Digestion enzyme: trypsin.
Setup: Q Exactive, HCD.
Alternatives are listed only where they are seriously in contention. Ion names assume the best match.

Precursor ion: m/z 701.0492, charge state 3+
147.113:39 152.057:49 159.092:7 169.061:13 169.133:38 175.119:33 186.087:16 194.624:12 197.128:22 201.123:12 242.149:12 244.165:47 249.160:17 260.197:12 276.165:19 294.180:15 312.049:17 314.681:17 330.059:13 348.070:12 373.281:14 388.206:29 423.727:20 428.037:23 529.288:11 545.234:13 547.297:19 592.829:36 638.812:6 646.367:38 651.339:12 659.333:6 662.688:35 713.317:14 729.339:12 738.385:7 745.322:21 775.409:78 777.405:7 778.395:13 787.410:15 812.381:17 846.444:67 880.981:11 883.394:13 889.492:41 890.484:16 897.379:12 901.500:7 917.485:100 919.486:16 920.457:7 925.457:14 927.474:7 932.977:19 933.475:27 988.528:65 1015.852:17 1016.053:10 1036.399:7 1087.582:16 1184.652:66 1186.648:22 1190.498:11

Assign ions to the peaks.
147.113 -> y1+ +K; 260.197 -> y2+ +L; 373.281 -> y3+ +I; 901.500 -> y8+; 988.528 -> y9+ +S; 1184.652 -> y11+ +PV; 592.829 -> y11++; 547.297 -> b5+; 646.367 -> b6+ +V; 775.409 -> b7+ +E; 388.206 -> b7++; 846.444 -> b8+ +A; 423.727 -> b8++; 917.485 -> b9+ +A; 529.288 -> b5-H2O+; 314.681 -> b6-H2O++; 889.492 -> a9+; 169.133 -> PV-CO internal; 197.128 -> PV internal; 201.123 -> TV internal

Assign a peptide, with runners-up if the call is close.
RAFATVEAAPVSDDQAVILK, high

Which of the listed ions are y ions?
y1, y2, y3, y8, y9 and y11.

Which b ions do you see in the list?
b5, b6, b7, b8 and b9.